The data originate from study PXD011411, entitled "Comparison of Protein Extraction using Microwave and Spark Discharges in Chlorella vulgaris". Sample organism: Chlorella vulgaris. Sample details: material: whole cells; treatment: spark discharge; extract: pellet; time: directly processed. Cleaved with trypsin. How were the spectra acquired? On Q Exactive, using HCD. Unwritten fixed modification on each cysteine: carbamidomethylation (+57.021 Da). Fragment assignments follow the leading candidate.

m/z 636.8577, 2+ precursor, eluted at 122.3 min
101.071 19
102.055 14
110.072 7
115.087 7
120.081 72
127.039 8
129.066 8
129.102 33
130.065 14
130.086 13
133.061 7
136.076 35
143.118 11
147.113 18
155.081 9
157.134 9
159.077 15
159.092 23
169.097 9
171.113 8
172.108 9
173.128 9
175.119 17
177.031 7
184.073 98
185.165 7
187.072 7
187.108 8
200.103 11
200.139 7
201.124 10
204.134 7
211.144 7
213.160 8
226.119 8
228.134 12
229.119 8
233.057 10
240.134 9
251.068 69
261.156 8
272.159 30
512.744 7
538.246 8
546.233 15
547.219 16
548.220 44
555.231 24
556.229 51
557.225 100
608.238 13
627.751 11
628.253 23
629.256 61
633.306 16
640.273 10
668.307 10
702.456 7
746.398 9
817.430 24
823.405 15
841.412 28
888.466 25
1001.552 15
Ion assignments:
y1 +K	147.113
y5	633.306
y6 +I	746.398
y7 +A	817.430
y8 +A	888.466
y9 +L	1001.552
b2 +TG	159.077
b3 +L	272.159
y1-H2O	129.102
y1-NH3	130.086
immonium E	102.055
Peptide candidates: {"TGLLAAIDELEK": 0.90}
Mods: none
Elemental formula: C56H97N13O20
Mass error: +2.8 ppm
Bond coverage: 7 of 11
From protein: Uncharacterized protein (D9Q98_000325, A0A9D4TYV2)
Protein's organism: Chlorella vulgaris